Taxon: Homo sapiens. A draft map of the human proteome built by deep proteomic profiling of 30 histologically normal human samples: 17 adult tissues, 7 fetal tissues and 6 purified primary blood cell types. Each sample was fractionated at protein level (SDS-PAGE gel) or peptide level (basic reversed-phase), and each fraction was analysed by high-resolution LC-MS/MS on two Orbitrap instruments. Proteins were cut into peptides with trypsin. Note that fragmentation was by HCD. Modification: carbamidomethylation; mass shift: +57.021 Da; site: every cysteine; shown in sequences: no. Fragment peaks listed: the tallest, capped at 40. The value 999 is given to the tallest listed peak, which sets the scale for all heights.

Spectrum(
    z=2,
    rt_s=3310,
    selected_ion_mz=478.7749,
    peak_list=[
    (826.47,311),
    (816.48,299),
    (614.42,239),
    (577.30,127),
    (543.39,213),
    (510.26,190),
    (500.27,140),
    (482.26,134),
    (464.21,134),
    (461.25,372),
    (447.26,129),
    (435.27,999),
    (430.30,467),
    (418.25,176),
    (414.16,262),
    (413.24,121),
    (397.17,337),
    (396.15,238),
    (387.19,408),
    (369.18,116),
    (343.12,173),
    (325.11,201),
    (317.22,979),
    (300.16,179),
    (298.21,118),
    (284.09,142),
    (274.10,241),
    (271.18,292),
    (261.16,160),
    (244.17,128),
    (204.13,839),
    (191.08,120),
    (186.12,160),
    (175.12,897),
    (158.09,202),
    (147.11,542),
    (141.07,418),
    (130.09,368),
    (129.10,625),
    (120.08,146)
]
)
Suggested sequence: (+43.01)-PSDALILGK
Probability correct: 99%
Modified residues: carbamylation on the N-terminus | Precursor mass error: +1.5 ppm | Matched intensity: 57% | Bond coverage: 7 of 8 | Protein's organism: Homo sapiens | Measured neutral mass: 955.535 Da
Assignments:
m/z 129.10: y1-H2O
m/z 130.09: y1-NH3
m/z 141.07: b1
m/z 147.11: y1
m/z 186.12: y2-H2O
m/z 204.13: y2
m/z 274.10: SDA internal
m/z 298.21: ALI internal
m/z 300.16: DAL internal
m/z 317.22: y3
m/z 325.11: b3-H2O
m/z 343.12: b3
m/z 387.19: SDAL internal
m/z 396.15: b4-H2O
m/z 413.24: DALI internal
m/z 414.16: b4
m/z 430.30: y4
m/z 543.39: y5
m/z 614.42: y6
m/z 816.48: y8